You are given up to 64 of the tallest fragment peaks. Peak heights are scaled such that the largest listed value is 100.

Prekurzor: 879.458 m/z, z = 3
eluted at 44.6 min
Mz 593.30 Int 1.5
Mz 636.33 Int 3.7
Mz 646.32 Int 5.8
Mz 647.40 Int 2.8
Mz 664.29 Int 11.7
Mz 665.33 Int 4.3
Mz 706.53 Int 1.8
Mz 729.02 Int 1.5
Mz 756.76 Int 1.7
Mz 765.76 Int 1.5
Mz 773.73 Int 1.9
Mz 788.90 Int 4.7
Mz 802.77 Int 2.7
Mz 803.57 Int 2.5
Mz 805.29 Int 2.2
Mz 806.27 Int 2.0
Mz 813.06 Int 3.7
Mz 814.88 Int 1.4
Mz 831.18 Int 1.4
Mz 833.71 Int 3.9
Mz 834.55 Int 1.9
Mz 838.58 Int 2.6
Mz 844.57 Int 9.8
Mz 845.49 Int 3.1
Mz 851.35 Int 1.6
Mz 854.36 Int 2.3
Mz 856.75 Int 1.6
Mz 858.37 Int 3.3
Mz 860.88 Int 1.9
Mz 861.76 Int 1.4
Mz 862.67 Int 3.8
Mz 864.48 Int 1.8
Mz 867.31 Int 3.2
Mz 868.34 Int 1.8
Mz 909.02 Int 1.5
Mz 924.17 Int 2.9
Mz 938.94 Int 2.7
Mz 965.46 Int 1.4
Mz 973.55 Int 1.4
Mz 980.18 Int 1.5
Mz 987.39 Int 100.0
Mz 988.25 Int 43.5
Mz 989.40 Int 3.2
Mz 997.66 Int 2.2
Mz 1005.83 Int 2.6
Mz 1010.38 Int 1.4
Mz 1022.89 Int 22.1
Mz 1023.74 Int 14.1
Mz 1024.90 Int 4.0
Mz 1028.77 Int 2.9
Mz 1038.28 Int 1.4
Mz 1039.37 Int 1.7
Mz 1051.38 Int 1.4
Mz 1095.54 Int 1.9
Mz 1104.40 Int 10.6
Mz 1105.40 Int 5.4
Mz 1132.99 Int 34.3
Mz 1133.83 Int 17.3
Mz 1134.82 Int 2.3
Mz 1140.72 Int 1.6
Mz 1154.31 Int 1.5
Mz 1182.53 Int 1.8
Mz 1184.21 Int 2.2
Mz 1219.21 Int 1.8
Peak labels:
- 833.71: y15^2
- 987.39: y18^2
- 1022.89: y19^2
- 1104.40: y20^2
- 1132.99: y21^2
- 664.29: b7
- 858.37: b9
- 646.32: b7-H2O
- 647.40: b7-H2O+i
- 665.33: b7+i
Sequence: DSAVGYAPPLGPADPVDVIPFFVHR [highly likely, 90%]
Share of listed intensity explained: 50%; Bonds covered: 6 of 24; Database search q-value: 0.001; Protein's organism: Leishmania infantum

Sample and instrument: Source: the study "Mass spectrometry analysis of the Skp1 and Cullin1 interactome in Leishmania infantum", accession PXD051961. The sample material stems from Leishmania infantum. Affinity purification–mass spectrometry was used to define the interactomes of the Cullin-1-RING ligase components SKP1 and CUL1 in Leishmania infantum promastigotes. Lines expressing endogenously tagged 3xmyc-mCherry::SKP1 or 3xmyc-mCherry::CUL1 (three replicates each) were immunoprecipitated with anti-myc beads and compared to the untagged parental Cas9 T7 line (two replicates) as a negative control. Sample details: material: promastigote cells; genotype: parental Cas9 T7 (untagged control); treatment: anti-myc pull-down, no bait (control); extract: anti-myc immunoprecipitate, on-bead tryptic digest. Digest: trypsin. Fragment spectra were generated by CID and measured on LTQ Orbitrap Velos. Fragment m/z values are accurate only to about 0.5.